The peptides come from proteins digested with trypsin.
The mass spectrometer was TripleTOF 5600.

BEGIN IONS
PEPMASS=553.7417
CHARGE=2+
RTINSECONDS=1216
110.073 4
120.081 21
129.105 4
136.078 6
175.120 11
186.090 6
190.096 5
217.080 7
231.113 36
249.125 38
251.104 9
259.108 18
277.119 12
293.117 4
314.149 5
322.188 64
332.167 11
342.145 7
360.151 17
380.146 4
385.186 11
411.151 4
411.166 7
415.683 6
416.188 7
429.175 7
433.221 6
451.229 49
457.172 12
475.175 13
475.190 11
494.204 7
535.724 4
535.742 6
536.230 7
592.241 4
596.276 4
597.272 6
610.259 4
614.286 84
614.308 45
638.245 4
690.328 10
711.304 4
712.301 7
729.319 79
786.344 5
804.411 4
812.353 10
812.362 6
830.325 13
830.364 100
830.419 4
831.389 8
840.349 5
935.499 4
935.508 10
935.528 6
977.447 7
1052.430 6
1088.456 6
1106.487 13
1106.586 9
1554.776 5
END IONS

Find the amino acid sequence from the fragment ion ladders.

Since the precursor at m/z 553.7417 has charge 2+, its neutral mass is 1105.469 Da.

Series: y; read from: C-terminus; start: water plus a proton (19.018):
y1 175.120: +156.102 = R
y2 322.188: +147.068 = F
y3 451.229: +129.041 = E
y4 614.286: +163.057 = Y
y5 729.319: +115.033 = D
y6 830.364: +101.045 = T
y7 977.447: +147.083 = F
Subtracting the last y ion from MH+: 129.03 = E

EFTDYEFR, calculated mass 1105.472 Da, is the peptide that was matched.

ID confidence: near certain
Marked peaks: 120.081 immonium F, 136.078 immonium Y, 175.120 y1, 217.080 TD internal, 249.125 a2, 259.108 b2-H2O, 277.119 b2, 322.188 y2, 360.151 b3-H2O, 380.146 TDY internal, 415.683 y6++, 433.221 y3-H2O, 451.229 y3, 475.190 b4-H2O, 596.276 y4-H2O, 597.272 y4-NH3, 614.286 y4, 638.245 b5-H2O, 711.304 y5-H2O, 712.301 y5-NH3, 729.319 y5, 812.353 y6-H2O, 830.364 y6, 977.447 y7